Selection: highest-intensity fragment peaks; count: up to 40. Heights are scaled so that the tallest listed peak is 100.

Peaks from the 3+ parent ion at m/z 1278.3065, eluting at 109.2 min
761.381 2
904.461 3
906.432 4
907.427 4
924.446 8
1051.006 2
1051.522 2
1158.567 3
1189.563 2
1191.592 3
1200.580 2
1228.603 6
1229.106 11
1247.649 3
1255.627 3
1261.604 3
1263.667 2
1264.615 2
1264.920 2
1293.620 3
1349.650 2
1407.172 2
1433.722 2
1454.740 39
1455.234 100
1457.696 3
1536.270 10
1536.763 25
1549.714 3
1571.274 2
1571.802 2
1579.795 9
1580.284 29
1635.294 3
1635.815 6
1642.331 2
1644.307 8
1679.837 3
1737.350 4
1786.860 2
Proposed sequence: LFVDAQSYPLLEGAEVDYVEN(+0.98)LYGSGFAIKNPNAK
ID confidence: very low
Alternative assignments: LFVDAQSYPLLEGAEVDYVENLYGSGFAIKNPN(+0.98)AK - very low; LFVDAQSYPLLEGAEVDYVENLYGSGFAIKN(+0.98)PNAK - very low
Measured neutral mass: 3831.898 Da
Annotation for the first candidate:
1455.234 y27^2+
1580.284 y29^2+
1536.763 y28^2+
1229.106 y23^2+
1644.307 y30^2+
924.446 b8
1635.815 y30-17^2+
1737.350 y32^2+
907.427 b8-17
906.432 b8-18
1679.837 y31^2+
1293.620 y24^2+
1158.567 y32^3+
1247.649 b11
1191.592 y22-18^2+
1635.294 y30-18^2+
1051.006 y19^2+
1200.580 y22^2+
761.381 b7
1433.722 b13
1571.274 y29-18^2+
1786.860 y33^2+

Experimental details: Protease for the digest: trypsin. Fragmentation: CID; instrument: LTQ Orbitrap Velos.